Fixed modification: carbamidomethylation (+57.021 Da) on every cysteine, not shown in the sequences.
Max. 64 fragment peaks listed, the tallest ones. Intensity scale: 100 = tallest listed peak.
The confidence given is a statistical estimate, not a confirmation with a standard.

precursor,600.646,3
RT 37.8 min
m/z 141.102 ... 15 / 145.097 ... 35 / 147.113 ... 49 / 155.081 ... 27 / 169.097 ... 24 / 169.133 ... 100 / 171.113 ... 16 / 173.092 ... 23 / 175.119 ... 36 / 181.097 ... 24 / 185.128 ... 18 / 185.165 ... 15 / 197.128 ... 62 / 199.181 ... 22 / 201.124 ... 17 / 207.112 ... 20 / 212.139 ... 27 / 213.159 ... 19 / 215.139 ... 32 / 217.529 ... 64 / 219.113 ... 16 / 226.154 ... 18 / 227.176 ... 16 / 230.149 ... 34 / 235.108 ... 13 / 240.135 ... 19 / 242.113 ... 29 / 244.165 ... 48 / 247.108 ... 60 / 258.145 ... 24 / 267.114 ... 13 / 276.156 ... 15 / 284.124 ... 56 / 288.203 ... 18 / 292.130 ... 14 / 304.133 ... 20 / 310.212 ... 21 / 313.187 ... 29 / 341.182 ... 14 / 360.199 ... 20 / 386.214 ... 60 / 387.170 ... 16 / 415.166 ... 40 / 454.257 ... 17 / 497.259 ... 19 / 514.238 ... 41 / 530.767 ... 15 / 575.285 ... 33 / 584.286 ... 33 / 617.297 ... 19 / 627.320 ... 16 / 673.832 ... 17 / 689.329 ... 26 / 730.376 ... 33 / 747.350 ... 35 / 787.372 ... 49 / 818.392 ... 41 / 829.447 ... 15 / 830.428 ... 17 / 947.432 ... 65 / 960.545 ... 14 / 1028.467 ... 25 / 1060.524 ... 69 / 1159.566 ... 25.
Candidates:
- SGPVILADETKNPAMEK, probability 99%
Share of listed intensity explained: 15%
Bonds covered: 8 of 16
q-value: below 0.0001
Matched peaks: y1 (147.11), b3 (242.11), y2-H2O (258.15), y2 (276.16), a4 (313.19), b4 (341.18), y5 (575.29), y11^2+ (617.30), y12^2+ (673.83), y6 (689.33), y13^2+ (730.38)
Probably co-isolated: TKPADMVIEAYSHGQR (3+), giving y1 (175.12), b2 (230.15), y3 (360.20), y4 (497.26), y5 (584.29), y6 (747.35), y7 (818.39), y8 (947.43), y9 (1060.52)

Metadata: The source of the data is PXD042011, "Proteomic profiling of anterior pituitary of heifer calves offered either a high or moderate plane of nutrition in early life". The biological source of the sample is Bos taurus. Experimental condition: material: anterior pituitary; time: 21 weeks of age. The digestion used trypsin. Instrument: Q Exactive HF, HCD.